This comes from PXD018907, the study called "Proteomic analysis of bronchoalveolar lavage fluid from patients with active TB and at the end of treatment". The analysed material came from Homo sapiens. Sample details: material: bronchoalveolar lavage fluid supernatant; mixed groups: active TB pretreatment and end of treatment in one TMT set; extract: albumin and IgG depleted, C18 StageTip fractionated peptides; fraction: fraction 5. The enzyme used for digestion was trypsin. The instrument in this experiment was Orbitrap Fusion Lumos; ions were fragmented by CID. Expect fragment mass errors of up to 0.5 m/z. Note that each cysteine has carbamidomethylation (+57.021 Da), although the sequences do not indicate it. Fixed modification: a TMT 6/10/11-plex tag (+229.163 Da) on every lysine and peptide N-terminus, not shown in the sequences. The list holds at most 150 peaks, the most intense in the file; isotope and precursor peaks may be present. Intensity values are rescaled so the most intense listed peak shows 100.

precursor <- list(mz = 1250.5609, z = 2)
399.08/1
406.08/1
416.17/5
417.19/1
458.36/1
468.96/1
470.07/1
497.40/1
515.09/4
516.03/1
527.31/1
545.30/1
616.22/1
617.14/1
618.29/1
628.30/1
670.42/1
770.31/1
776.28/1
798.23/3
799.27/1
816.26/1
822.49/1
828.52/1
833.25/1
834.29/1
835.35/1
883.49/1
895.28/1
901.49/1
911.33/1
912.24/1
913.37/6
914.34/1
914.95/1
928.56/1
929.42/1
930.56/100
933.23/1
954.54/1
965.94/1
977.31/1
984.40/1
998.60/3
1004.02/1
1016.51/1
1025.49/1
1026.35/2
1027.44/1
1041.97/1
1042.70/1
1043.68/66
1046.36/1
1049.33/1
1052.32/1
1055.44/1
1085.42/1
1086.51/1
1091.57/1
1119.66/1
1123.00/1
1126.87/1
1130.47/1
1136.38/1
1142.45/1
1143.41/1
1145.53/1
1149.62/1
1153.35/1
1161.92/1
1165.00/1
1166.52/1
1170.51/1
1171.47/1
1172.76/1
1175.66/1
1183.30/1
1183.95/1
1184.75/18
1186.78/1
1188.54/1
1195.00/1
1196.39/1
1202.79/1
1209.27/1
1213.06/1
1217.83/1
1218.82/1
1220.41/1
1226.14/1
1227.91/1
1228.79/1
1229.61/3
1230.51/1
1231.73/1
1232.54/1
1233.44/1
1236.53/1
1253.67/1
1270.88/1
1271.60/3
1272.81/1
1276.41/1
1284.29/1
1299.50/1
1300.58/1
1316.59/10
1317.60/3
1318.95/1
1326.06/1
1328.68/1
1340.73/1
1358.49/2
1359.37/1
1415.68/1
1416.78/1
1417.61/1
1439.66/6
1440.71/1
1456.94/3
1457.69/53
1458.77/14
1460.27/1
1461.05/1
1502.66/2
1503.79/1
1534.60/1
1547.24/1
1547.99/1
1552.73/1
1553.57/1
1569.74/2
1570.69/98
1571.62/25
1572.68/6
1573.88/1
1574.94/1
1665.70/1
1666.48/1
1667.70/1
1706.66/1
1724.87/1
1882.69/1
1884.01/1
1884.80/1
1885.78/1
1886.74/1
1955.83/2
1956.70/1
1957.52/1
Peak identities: 416.17 y3 +PWN, 930.56 y8, 1043.68 y9 +L, 1229.61 y11 +SV, 1316.59 y12 +S, 998.60 b6, 1184.75 b8 +SV, 1271.60 b9 +S, 1457.69 b11 +SV, 1570.69 b12 +L, 913.37 y8-NH3, 1026.35 y9-NH3, 1439.66 b11-H2O, 417.19 y3 isotope, 914.34 y8-NH3 isotope, 1027.44 y9-NH3 isotope, 1230.51 y11 isotope, 1317.60 y12 isotope, 1440.71 b11-H2O isotope, 1458.77 b11 isotope, 1571.62 b12 isotope
Suggested sequence: DLCGCYSVSSVLPGCAEPWN
Reliability: very high
Close rivals: -
Theoretical neutral mass: 2499.1072 Da
Mass error: +0.0 ppm
Share of listed intensity explained: 86%
Backbone bonds with an ion: 6 of 19
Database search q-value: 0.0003
Protein match: Immunoglobulin heavy constant alpha 1 (IGHA1, P01876)
Species: Homo sapiens
Specificity: one end was not made by the enzyme
Order not shown by the fragments: D1-Y6, S7-V8, S10-V11, P13-E17, P18-N20